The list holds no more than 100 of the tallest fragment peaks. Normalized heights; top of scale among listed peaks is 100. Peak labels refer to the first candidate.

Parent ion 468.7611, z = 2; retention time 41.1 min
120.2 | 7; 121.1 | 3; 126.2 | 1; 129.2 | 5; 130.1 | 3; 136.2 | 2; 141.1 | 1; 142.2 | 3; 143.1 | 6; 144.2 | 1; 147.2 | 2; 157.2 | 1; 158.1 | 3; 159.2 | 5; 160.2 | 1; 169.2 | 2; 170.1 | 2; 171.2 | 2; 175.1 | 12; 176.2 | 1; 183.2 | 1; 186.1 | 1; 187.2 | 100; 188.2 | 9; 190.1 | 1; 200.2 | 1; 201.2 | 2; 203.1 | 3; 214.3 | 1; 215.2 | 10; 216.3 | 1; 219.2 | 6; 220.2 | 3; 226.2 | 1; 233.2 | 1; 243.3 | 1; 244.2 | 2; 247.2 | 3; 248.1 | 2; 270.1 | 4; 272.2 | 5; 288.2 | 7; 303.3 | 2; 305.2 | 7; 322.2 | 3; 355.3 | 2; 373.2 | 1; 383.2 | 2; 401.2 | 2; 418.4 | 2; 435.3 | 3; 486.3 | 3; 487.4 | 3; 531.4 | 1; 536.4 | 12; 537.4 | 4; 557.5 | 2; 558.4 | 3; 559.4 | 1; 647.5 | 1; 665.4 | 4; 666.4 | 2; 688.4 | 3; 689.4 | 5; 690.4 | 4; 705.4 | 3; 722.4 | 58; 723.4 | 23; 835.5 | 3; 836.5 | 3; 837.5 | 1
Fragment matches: 175.1 [y1], 322.2 [y2], 435.3 [y3], 536.4 [y4], 665.4 [y5], 722.4 [y6], 835.5 [y7], 215.2 [b2], 272.2 [b3], 158.1 [y1-NH3], 305.2 [y2-NH3], 705.4 [y6-NH3], 383.2 [b4-H2O], 187.2 [a2], 120.2 [imm F], 537.4 [y4 13C], 666.4 [y5 13C], 723.4 [y6 13C]
Proposed sequence: TLGETIFR
Certainty: 99%
Competing matches: none
PTMs: none; Theoretical neutral mass: 935.5076 Da; Mass error: +0.0 ppm; Bonds covered: 7 of 7; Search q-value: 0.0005; Order not fixed by the main ion series: none

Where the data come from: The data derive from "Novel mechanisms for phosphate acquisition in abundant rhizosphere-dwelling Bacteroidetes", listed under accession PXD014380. Sample species: Flavobacterium sp. 316. Conditions of this sample: strain: DSM2064 (UW101); treatment: phosphate replete; dose: 1.4 mM KH2PO4; medium: Minimal A medium with glucose. Protein digestion was performed with trypsin. Instrument | Orbitrap Fusion ETD. Fragments were measured at unit resolution, so match them within 0.5 m/z.